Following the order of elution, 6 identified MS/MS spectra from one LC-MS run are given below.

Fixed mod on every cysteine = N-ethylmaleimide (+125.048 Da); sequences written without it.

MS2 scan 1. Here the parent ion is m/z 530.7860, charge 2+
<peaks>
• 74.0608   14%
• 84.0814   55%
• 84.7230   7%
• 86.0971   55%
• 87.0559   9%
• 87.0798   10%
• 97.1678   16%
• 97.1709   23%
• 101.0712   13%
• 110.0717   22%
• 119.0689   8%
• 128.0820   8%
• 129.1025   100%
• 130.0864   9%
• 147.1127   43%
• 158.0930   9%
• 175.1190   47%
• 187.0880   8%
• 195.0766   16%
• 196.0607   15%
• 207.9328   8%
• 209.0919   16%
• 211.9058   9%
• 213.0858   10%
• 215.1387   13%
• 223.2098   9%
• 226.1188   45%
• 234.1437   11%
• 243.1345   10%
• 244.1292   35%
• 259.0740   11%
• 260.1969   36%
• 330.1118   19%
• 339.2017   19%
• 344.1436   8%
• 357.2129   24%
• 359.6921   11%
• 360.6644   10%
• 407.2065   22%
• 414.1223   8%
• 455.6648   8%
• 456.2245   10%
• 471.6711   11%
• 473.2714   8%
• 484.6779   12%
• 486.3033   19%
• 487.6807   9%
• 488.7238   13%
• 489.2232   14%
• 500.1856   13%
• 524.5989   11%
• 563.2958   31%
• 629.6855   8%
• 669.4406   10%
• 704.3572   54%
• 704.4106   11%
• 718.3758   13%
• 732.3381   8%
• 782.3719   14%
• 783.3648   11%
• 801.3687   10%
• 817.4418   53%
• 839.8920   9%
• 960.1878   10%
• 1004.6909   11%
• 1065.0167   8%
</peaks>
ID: DKLSGNADLK, 99%
Modified residues: none | Chemical formula: C44H77N13O17 | Precursor mass error: +1.3 ppm | Order not fixed by the main ion series: S4-D8
Ion assignments: 147.1127 (y1+) | 260.1969 (y2+) | 704.3572 (y7+) | 817.4418 (y8+) | 473.2714 (y9++) | 244.1292 (b2+) | 357.2129 (b3+) | 801.3687 (b8+) | 129.1025 (y1-H2O+) | 130.0864 (y1-NH3+) | 226.1188 (b2-H2O+) | 339.2017 (b3-H2O+) | 783.3648 (b8-H2O+) | 84.0814 (imm. K-NH3) | 86.0971 (imm. L/I) | 87.0559 (imm. N)

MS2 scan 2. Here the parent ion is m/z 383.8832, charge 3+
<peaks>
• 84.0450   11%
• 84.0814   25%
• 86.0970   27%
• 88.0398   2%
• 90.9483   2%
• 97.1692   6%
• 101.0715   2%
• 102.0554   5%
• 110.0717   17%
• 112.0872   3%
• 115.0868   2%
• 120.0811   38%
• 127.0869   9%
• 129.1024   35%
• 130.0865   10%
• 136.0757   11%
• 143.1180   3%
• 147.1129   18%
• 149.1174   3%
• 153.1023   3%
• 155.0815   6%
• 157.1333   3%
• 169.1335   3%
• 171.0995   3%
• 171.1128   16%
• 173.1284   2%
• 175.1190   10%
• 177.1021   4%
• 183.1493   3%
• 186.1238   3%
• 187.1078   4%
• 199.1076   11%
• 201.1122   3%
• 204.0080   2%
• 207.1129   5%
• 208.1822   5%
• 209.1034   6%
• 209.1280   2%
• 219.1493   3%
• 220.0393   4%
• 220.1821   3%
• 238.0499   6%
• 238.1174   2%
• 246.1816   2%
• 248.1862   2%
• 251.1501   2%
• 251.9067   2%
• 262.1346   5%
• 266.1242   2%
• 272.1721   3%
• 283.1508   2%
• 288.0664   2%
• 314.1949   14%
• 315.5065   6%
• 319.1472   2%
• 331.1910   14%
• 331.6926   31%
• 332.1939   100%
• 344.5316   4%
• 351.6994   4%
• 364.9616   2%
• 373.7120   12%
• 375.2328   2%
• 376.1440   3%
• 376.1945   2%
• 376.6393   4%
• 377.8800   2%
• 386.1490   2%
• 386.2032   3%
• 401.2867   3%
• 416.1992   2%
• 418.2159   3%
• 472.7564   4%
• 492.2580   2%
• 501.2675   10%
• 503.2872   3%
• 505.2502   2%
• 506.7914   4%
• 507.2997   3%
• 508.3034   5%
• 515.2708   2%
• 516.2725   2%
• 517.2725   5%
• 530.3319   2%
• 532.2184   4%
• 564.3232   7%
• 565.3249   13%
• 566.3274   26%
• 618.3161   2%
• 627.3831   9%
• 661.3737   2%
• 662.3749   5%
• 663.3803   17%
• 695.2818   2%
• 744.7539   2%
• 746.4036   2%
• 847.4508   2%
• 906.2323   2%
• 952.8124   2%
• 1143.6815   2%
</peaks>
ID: HAGKEPEILR, 90%
Modified residues: none | Chemical formula: C50H84N16O15 | Precursor mass error: -2.1 ppm | Order not fixed by the main ion series: K4-E5
Ion assignments: 175.1190 (y1+) | 401.2867 (y3+) | 530.3319 (y4+) | 627.3831 (y5+) | 314.1949 (y5++) | 506.7914 (y9++) | 209.1034 (b2+) | 266.1242 (b3+) | 262.1346 (b5++) | 505.2502 (b5-H2O+) | 377.8800 (p-H2O+++) | 84.0450 (imm. E-H2O) | 84.0814 (imm. K-NH3) | 86.0970 (imm. L/I) | 102.0554 (imm. E) | 110.0717 (imm. H) | 112.0872 (imm. R-NH3)

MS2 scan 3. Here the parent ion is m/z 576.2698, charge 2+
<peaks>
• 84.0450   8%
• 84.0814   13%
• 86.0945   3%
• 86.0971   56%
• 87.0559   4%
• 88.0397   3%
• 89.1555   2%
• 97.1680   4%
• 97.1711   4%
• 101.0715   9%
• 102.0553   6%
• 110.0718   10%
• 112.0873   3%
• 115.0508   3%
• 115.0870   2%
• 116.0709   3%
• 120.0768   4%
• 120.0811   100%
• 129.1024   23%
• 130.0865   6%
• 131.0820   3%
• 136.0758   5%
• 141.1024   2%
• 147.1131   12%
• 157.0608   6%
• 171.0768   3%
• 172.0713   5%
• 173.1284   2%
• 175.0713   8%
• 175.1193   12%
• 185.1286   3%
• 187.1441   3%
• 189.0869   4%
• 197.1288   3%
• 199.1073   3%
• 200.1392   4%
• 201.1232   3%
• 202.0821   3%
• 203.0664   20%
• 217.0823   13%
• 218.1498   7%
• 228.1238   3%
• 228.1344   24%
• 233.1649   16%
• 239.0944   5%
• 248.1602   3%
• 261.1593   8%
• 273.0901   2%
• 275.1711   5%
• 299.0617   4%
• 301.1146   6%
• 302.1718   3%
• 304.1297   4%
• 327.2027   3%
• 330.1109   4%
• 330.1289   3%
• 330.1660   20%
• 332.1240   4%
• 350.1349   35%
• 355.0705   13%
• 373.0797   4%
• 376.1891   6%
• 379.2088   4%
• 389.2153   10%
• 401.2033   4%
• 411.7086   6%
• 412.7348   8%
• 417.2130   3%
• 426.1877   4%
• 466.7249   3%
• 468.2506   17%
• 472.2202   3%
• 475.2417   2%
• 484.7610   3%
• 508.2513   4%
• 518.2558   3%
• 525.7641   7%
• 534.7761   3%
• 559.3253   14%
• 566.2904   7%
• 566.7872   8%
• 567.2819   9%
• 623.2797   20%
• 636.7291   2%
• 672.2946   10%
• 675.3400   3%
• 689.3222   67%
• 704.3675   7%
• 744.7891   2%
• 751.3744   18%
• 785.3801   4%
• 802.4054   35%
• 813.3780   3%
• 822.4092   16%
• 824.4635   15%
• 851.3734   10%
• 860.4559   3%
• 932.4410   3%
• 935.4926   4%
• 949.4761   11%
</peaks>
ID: SDFLNGENGAK, 99%
Modified residues: none | Chemical formula: C48H74N14O19 | Precursor mass error: -0.4 ppm | Species: Drosophila melanogaster | Order not fixed by the main ion series: S1-D2, N5-G6
Ion assignments: 147.1131 (y1+) | 218.1498 (y2+) | 275.1711 (y3+) | 389.2153 (y4+) | 518.2558 (y5+) | 689.3222 (y7+) | 802.4054 (y8+) | 949.4761 (y9+) | 475.2417 (y9++) | 203.0664 (b2+) | 350.1349 (b3+) | 129.1024 (y1-H2O+) | 130.0865 (y1-NH3+) | 200.1392 (y2-H2O+) | 201.1232 (y2-NH3+) | 672.2946 (y7-NH3+) | 785.3801 (y8-NH3+) | 932.4410 (y9-NH3+) | 466.7249 (y9-NH3++) | 332.1240 (b3-H2O+) | 175.0713 (a2+) | 172.0713 (internal-NG) | 228.1344 (internal-LN) | 233.1649 (internal-FL-CO) | 261.1593 (internal-FL) | 301.1146 (internal-NGE) | 376.1891 (internal-DFL) | 84.0450 (imm. E-H2O) | 84.0814 (imm. K-NH3) | 86.0971 (imm. L/I) | 87.0559 (imm. N) | 88.0397 (imm. D) | 102.0553 (imm. E) | 120.0811 (imm. F)

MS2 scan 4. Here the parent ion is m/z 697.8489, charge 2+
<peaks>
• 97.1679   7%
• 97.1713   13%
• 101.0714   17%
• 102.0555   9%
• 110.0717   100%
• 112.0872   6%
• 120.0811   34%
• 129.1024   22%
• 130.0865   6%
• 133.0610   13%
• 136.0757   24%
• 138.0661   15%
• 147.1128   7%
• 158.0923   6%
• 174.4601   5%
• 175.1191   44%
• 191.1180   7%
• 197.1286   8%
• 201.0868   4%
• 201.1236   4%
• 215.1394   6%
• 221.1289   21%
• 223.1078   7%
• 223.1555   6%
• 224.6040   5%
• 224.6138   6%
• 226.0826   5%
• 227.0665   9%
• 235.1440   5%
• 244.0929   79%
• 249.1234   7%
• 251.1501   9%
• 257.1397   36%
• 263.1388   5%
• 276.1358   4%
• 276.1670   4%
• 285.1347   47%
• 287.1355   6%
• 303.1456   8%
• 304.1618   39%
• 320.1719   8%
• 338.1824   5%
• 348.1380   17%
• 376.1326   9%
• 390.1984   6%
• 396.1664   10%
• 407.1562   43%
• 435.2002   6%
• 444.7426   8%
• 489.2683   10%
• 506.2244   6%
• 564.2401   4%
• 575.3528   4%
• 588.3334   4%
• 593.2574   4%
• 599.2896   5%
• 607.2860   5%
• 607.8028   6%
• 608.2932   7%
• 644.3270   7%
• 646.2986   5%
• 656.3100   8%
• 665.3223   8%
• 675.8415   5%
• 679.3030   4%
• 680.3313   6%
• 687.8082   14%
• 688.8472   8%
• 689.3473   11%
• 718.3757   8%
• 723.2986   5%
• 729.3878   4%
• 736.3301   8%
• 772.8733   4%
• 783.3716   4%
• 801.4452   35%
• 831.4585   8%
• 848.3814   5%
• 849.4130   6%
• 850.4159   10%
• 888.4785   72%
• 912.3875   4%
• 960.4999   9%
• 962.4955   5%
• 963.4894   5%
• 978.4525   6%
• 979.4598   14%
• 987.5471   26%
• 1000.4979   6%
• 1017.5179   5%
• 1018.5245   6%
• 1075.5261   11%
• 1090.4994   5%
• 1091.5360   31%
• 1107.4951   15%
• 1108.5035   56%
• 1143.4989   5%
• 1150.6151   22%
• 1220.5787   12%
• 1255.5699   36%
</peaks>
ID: YRDELTALEER, 99%
Modified residues: none | Chemical formula: C59H95N17O22 | Precursor mass error: -0.4 ppm | Species: Drosophila melanogaster | Order not fixed by the main ion series: Y1-R2, T6-A7
Ion assignments: 175.1191 (y1+) | 304.1618 (y2+) | 718.3757 (y6+) | 831.4585 (y7+) | 960.4999 (y8+) | 1075.5261 (y9+) | 320.1719 (b2+) | 435.2002 (b3+) | 564.2401 (b4+) | 849.4130 (b7+) | 962.4955 (b8+) | 1091.5360 (b9+) | 1220.5787 (b10+) | 158.0923 (y1-NH3+) | 287.1355 (y2-NH3+) | 607.8028 (y10-NH3++) | 303.1456 (b2-NH3+) | 688.8472 (p-H2O++) | 102.0555 (imm. E) | 112.0872 (imm. R-NH3) | 136.0757 (imm. Y) | 689.3473 (p-H2O++ isotope)
Probable co-eluting peptide: HFEELEATMER/2 at m/z 696.32, with 285.1347 (b2+) | 607.2860 (y5+) | 736.3301 (y6+) | 978.4525 (y8+) | 1107.4951 (y9+)

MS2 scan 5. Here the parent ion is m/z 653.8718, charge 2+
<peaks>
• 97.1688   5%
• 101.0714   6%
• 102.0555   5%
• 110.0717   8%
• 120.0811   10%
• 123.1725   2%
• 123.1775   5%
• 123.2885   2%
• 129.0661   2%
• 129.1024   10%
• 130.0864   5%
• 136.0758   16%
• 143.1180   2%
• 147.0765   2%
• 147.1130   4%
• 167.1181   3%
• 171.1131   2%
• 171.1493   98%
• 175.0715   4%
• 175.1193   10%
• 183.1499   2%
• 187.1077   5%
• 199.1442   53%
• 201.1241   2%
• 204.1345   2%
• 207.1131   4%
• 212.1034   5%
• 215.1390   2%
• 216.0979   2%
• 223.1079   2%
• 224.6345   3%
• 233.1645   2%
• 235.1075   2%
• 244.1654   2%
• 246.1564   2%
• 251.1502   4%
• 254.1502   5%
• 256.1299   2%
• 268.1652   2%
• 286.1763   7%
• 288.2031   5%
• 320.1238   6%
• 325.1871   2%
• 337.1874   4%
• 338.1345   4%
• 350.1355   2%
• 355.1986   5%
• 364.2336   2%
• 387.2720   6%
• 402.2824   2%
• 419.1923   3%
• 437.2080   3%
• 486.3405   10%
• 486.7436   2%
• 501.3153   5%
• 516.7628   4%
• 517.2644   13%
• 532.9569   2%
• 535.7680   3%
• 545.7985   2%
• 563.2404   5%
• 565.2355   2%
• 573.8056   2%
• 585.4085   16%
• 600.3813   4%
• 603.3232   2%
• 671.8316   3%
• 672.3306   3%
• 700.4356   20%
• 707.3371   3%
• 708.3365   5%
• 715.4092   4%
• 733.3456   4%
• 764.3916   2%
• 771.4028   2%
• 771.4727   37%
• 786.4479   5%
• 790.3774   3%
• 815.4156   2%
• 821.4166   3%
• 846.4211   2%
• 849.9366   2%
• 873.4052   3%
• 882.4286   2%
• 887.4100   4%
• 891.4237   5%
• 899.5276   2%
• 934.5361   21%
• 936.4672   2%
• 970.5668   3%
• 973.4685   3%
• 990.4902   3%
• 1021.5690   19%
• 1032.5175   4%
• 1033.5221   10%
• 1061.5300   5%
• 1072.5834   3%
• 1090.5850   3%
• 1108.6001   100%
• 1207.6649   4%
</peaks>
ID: VVSSYADVVVLR, 99%
Modified residues: none | Chemical formula: C59H99N15O18 | Precursor mass error: -0.2 ppm | Order not fixed by the main ion series: none
Ion assignments: 175.1193 (y1+) | 288.2031 (y2+) | 387.2720 (y3+) | 486.3405 (y4+) | 585.4085 (y5+) | 700.4356 (y6+) | 771.4727 (y7+) | 934.5361 (y8+) | 1021.5690 (y9+) | 1108.6001 (y10+) | 1207.6649 (y11+) | 199.1442 (b2+) | 286.1763 (b3+) | 1090.5850 (y10-H2O+) | 545.7985 (y10-H2O++) | 268.1652 (b3-H2O+) | 355.1986 (b4-H2O+) | 171.1493 (a2+) | 147.0765 (internal-SS-CO) | 175.0715 (internal-SS) | 187.1077 (internal-VS) | 207.1131 (internal-YA-CO) | 235.1075 (internal-YA) | 320.1238 (internal-SSY-H2O) | 338.1345 (internal-SSY) | 350.1355 (internal-YAD) | 136.0758 (imm. Y)
Probable co-eluting peptide: RFELEDTVAIADVPTKR/3 at m/z 654.03, with 501.3153 (y4+) | 600.3813 (y5+) | 715.4092 (y6+) | 786.4479 (y7+) | 790.3774 (b6+) | 891.4237 (b7+) | 899.5276 (y8+) | 970.5668 (y9+) | 990.4902 (b8+) | 1061.5300 (b9+)

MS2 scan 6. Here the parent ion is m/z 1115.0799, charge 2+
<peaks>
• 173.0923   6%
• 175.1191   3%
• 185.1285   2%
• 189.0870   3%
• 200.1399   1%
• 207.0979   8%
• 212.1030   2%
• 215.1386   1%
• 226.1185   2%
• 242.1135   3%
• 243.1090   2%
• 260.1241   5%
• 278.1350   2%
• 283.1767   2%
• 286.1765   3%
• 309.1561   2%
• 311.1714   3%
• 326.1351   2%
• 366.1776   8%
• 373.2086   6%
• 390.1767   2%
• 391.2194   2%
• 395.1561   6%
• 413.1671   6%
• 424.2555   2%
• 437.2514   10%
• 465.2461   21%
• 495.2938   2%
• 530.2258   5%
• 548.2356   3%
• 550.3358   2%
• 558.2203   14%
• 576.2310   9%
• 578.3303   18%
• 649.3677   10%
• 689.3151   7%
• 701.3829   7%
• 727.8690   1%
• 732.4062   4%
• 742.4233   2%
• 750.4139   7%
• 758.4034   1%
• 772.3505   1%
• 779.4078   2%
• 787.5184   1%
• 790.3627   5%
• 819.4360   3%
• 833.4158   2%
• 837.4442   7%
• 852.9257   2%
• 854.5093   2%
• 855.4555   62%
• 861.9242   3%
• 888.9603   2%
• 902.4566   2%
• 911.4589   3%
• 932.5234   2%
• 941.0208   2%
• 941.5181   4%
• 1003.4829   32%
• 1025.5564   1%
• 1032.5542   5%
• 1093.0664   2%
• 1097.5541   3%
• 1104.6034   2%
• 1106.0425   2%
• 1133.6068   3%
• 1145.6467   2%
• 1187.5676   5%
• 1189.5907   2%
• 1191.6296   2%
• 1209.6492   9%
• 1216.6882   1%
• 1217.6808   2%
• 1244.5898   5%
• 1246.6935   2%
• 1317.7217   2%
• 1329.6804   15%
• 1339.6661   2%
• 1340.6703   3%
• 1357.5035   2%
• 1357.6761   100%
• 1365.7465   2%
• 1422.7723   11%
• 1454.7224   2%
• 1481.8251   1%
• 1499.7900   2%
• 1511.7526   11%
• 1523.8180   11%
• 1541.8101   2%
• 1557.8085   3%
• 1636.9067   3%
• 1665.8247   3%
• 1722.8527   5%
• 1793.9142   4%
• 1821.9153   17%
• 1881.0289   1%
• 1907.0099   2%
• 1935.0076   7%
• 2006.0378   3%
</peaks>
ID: QVDSYLTGRPSGLPGPGGVIATS, 99%
Modified residues: none | Chemical formula: C97H157N27O33 | Precursor mass error: +0.7 ppm | Order not fixed by the main ion series: Q1-Y5, P10-S11, G12-L13, P16-V19, T22-S23
Ion assignments: 207.0979 (y2+) | 278.1350 (y3+) | 391.2194 (y4+) | 701.3829 (y8+) | 758.4034 (y9+) | 855.4555 (y10+) | 1025.5564 (y12+) | 1209.6492 (y14+) | 1365.7465 (y15+) | 1422.7723 (y16+) | 1523.8180 (y17+) | 1636.9067 (y18+) | 189.0870 (y2-H2O+) | 260.1241 (y3-H2O+) | 373.2086 (y4-H2O+) | 837.4442 (y10-H2O+) | 1191.6296 (y14-H2O+) | 326.1351 (b3-NH3+) | 413.1671 (b4-NH3+) | 576.2310 (b5-NH3+) | 689.3151 (b6-NH3+) | 790.3627 (b7-NH3+) | 1003.4829 (b9-NH3+) | 1187.5676 (b11-NH3+) | 1244.5898 (b12-NH3+) | 1357.6761 (b13-NH3+) | 1454.7224 (b14-NH3+) | 727.8690 (b14-NH3++) | 1511.7526 (b15-NH3+) | 1665.8247 (b17-NH3+) | 833.4158 (b17-NH3++) | 1722.8527 (b18-NH3+) | 861.9242 (b18-NH3++) | 1821.9153 (b19-NH3+) | 911.4589 (b19-NH3++) | 1935.0076 (b20-NH3+) | 2006.0378 (b21-NH3+) | 200.1399 (a2+) | 173.0923 (internal-AT) | 185.1285 (internal-IA) | 212.1030 (internal-GPG) | 215.1386 (internal-LT) | 242.1135 (internal-PSG) | 286.1765 (internal-IAT) | 309.1561 (internal-PGPG) | 311.1714 (internal-PGGV) | 366.1776 (internal-PGPGG) | 424.2555 (internal-PGGVI) | 465.2461 (internal-PGPGGV) | 495.2938 (internal-PGGVIA)

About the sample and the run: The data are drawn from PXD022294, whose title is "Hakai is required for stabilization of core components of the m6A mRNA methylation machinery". The sample originates from Drosophila melanogaster. Conditions of this sample: strain: S2R+; material: cells; genotype: control knockdown (lacZ dsRNA). Cleavage enzyme: trypsin. MS instrument: Q Exactive Plus | fragmentation: HCD.